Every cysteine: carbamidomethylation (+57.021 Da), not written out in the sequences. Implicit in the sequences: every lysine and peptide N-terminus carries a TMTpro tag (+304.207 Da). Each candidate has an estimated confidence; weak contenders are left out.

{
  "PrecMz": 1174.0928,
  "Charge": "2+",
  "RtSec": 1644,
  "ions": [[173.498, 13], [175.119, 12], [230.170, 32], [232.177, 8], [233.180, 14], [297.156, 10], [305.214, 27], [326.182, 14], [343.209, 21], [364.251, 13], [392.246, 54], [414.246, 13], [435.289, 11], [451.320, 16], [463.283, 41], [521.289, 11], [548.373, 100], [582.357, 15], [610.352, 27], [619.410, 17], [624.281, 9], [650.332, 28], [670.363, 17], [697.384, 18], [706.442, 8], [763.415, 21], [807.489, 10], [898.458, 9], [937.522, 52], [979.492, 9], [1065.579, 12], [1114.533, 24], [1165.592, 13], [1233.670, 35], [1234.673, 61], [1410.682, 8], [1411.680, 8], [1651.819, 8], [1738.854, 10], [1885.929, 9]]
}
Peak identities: y1 451.32, y2 548.37, y3 619.41, y4 706.44, y5 807.49, y7 1065.58, b1 392.25, b2 521.29, b3 650.33, b4 763.42, b6 979.49, a1 364.25, intact tag 305.21
Assignment: SEEISESESEETSAPK
Conf.: 90%
PTMs: only the fixed ones; Calculated mass: 2346.1571 Da; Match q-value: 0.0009; Organism: Rattus norvegicus; Measured neutral mass: 2346.171 Da; Stretches of unproven order: S5-E6, S7-S9

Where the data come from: Taxonomy: Rattus norvegicus. The sample: material: whole brain. Proteins were subjected to digestion with trypsin. MS2 spectra: HCD, acquired on Orbitrap Fusion.